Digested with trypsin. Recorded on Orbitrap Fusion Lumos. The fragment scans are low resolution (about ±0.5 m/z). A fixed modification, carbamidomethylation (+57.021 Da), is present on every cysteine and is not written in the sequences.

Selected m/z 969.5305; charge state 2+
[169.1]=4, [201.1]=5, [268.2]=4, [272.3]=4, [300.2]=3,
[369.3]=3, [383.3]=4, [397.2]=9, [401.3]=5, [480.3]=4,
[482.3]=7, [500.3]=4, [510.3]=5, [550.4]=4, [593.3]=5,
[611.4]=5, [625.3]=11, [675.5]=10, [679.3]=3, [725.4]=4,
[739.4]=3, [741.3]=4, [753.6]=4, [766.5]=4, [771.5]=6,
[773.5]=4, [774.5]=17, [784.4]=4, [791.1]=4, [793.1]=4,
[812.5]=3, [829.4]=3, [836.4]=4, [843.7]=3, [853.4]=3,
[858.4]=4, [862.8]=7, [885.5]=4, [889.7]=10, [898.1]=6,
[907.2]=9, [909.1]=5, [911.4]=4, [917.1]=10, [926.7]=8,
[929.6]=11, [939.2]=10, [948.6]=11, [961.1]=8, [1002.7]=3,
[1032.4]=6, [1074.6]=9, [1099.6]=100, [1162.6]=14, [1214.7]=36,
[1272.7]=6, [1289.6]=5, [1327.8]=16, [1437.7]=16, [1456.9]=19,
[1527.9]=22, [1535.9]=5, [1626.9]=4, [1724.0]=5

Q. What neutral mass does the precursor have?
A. 1937.046 Da, where the mass equals 2 times (m/z − 1.00728).

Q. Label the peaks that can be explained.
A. {"y7": 675.5, "y8 +V": 774.5, "y9 +D": 889.7, "y10 +I": 1002.7, "y11 +P": 1099.6, "y11^2": 550.4, "y12 +D": 1214.7, "y13 +L": 1327.8, "y14 +E": 1456.9, "y15 +A": 1527.9, "y16 +V": 1626.9, "y17 +P": 1724.0, "b5": 482.3, "b6 +E": 611.4, "b6-H2O": 593.3, "a4": 383.3}

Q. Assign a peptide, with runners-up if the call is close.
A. LTPVAELDPIDVGGVTVSR
Estimated probability: 99%

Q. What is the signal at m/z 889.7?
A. m/z 889.7 represents y9, namely the last 9 residues (DVGGVTVSR), charge 1+.

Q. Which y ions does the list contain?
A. y7, y8, y9, y10, y11, y12, y13, y14, y15, y16 and y17.